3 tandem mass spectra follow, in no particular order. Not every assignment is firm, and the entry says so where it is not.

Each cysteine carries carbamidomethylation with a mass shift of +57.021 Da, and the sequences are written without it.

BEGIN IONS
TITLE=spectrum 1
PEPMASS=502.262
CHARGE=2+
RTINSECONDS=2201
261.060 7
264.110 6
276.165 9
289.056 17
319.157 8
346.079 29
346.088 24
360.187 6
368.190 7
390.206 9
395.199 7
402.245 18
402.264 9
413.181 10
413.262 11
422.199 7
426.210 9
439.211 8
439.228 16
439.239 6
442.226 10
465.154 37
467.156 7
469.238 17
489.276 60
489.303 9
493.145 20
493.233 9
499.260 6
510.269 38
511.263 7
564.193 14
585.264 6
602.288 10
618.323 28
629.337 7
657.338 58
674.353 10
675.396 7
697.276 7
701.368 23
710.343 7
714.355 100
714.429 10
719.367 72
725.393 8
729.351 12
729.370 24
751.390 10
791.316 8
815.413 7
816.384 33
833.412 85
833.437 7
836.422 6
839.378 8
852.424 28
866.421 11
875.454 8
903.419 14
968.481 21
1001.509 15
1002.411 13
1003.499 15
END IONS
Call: GINTESLNR [high, 99%]
Labelled peaks: 360.187 [y6++] | 368.190 [b4-H2O] | 402.245 [y3] | 489.276 [y4] | 618.323 [y5] | 701.368 [y6-H2O] | 719.367 [y6] | 816.384 [y7-NH3] | 833.412 [y7]

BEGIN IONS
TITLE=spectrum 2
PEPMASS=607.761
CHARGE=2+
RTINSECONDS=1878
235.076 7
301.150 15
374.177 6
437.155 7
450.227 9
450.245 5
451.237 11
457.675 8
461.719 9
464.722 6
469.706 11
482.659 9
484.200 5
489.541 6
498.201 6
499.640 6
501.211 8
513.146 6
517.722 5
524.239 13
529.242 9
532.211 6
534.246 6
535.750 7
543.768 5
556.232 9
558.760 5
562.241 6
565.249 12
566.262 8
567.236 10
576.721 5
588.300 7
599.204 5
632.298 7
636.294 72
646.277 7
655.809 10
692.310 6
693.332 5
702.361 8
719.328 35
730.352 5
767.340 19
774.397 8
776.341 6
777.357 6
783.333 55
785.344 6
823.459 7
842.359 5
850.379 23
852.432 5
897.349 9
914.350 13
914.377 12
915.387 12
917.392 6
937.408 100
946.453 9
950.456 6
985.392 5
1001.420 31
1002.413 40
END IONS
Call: NVSMM[Oxidation]ADSTSR [medium, 70%] or NVSM[Oxidation]MADSTSR [very low, 30%]
Labelled peaks (top candidate): 301.150 [b3] | 437.155 [internal SMM[Oxidation]A] | 450.227 [y4] | 501.211 [y9++] | 565.249 [y5] | 636.294 [y6] | 719.328 [y7-CH4SO] | 783.333 [y7] | 850.379 [y8-CH4SO] | 897.349 [y8-NH3] | 914.377 [y8] | 915.387 [y8 iso1] | 937.408 [y9-CH4SO] | 1001.420 [y9]

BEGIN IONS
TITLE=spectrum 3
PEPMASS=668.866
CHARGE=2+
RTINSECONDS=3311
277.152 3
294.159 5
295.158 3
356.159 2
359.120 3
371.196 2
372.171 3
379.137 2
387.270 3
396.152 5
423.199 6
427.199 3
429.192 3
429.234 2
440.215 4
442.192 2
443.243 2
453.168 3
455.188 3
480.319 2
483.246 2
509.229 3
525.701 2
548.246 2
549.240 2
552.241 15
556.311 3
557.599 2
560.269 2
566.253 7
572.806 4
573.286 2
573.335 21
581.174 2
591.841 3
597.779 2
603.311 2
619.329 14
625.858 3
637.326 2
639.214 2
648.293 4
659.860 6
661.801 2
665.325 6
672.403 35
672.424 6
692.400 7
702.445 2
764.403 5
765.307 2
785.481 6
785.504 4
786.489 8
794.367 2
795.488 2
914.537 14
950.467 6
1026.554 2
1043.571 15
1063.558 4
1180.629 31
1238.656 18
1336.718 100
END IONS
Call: VGHEELVGEVIR [high, 99%]
Labelled peaks: 294.159 [b3] | 387.270 [y3] | 396.152 [internal HEE] | 423.199 [b4] | 552.241 [b5] | 556.311 [y5-NH3] | 572.806 [b11-H2O++] | 573.335 [y5] | 619.329 [y11++] | 637.326 [a6] | 659.860 [precursor-H2O++] | 665.325 [b6] | 672.403 [y6] | 764.403 [b7] | 785.481 [y7] | 914.537 [y8] | 950.467 [b9] | 1026.554 [y9-NH3] | 1043.571 [y9] | 1180.629 [y10] | 1336.718 [precursor]

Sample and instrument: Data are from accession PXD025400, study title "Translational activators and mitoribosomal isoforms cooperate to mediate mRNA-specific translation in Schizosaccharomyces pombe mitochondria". The sample was taken from Schizosaccharomyces pombe 927. The study identifies translational activators (Cbp7, Cbp8) and partners controlling Cytb and Cox1 synthesis in fission yeast mitochondria. cMyc-tagged Cbp7, Mrh5 and Ppr4 were immunoprecipitated from mitochondrial extracts, with an untagged wild type as control, and co-purifying proteins were identified by LC-MS/MS. Anti-cMyc immunoprecipitation from mitochondria (Mg2+), short SDS-PAGE migration, Coomassie staining, in-gel trypsin digestion; nanoElute C18 Aurora column 100 min gradient, timsTOF Pro PASEF DDA, m/z 100-1700. Experimental condition: material: mitochondria; extract: anti-cMyc immunoprecipitate. Digestion: trypsin. What were the spectra measured on? timsTOF Pro.